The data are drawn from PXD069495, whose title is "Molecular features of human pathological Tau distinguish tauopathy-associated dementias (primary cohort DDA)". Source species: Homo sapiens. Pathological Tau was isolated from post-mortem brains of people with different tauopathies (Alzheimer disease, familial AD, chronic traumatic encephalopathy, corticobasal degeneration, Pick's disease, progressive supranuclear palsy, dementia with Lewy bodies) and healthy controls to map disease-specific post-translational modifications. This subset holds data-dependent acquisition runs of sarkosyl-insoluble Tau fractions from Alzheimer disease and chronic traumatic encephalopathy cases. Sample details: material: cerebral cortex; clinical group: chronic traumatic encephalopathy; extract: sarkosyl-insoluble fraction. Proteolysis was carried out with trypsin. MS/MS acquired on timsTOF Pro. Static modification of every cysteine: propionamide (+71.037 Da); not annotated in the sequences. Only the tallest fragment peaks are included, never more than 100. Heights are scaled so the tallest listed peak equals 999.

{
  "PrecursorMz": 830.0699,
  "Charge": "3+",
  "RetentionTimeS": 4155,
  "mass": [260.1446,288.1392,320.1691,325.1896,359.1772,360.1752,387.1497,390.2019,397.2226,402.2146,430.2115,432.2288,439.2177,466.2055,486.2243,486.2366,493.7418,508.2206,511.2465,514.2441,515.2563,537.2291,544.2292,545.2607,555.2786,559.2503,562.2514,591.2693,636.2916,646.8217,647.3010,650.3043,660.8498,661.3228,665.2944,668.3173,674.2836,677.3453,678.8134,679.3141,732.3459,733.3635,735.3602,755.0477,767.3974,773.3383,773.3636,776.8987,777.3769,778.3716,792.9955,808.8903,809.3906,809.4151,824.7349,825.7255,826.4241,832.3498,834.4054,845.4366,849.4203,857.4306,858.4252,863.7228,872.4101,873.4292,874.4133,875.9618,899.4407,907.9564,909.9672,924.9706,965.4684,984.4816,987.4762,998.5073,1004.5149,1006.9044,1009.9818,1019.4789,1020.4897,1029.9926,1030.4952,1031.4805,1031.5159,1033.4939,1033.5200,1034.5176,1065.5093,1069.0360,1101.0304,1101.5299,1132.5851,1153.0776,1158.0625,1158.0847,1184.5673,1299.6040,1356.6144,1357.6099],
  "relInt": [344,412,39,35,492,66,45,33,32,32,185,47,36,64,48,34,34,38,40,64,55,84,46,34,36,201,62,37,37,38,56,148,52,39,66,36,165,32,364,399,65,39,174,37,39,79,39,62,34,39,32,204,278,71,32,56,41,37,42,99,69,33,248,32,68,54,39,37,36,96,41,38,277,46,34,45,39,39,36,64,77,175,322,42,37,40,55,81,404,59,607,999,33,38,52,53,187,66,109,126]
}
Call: CLAAEDVVFIGPDTHAIQAM[Oxidation]GDK
Estimated confidence: 99%
Other candidates: none
Mods: oxidation on M20
Elemental formula: C107H170N28O36S2
Theoretical neutral mass: 2487.1774 Da
Mass error: +4.2 ppm
Intensity explained: 73%
Backbone bonds with an ion: 16 of 22
From protein: Propionyl-CoA carboxylase alpha chain, mitochondrial (PCCA, P05165)
Residues: 155-177
Protein's organism: Homo sapiens
Fragment matches:
a2 260.14
b2 288.14
b3 359.18
internal-AAED 387.15
a4 402.21
b4 430.21
y4 466.21
y9^2 493.74
y5 537.23
b5 559.25
y12^2 650.30
y6 665.29
b6 674.28
y13^2 678.81
y13^2 13C 679.31
y14^2 735.36
b7 773.34
y7 778.37
y15^2 808.89
y15^2 13C 809.39
y16-CH4SO^2 826.42
y8 849.42
y16^2 858.43
b8 872.41
y17-CH4SO^2 875.96
y17-NH3^2 899.44
y17^2 907.96
y18^2 965.47
b9 1019.48
b9 13C 1020.49
y19^2 1029.99
y19^2 13C 1030.50
y20^2 1065.51
y21-CH4SO^2 1069.04
y21^2 1101.03
y21^2 13C 1101.53
b10 1132.59
y12 1299.60
y13 1356.61
y13 13C 1357.61